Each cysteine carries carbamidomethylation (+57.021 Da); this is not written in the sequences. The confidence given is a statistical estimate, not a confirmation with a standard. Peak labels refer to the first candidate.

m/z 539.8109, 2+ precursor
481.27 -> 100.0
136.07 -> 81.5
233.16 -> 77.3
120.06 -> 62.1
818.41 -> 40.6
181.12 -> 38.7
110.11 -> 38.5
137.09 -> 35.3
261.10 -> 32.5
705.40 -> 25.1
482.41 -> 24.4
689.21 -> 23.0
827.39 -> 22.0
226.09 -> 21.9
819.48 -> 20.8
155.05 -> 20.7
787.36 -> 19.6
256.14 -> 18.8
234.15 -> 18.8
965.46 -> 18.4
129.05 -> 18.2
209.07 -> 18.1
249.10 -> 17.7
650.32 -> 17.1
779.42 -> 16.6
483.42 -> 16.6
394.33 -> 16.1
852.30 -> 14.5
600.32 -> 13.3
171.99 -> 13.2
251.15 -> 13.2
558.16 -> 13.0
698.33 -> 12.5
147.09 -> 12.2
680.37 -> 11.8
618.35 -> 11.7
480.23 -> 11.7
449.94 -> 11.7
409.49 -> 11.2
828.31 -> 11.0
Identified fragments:
155.05: y(1)
256.14: y(2)
481.27: y(4)
618.35: y(5)
705.40: y(6)
818.41: y(7)
965.46: y(8)
261.10: b(2)
600.32: y(5)-H2O
233.16: a(2)
110.11: imm. H
120.06: imm. F
482.41: y(4) 13C
819.48: y(7) 13C
Proposed peptide: LFLSHPQTK(+8)
Estimated confidence: very strong, 99%
Modifications: a heavy SILAC label on K9; Molecular formula: C44[13C]6H79N11[15N]2O13; Theoretical neutral mass: 1077.6062 Da; Mass error: +0.9 ppm

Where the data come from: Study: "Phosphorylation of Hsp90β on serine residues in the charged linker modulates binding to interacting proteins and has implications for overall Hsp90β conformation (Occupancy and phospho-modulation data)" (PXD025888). Organism of origin: Homo sapiens. Spectrometer: Orbitrap Fusion. Fragment masses are of low resolution, good to about 0.5 m/z.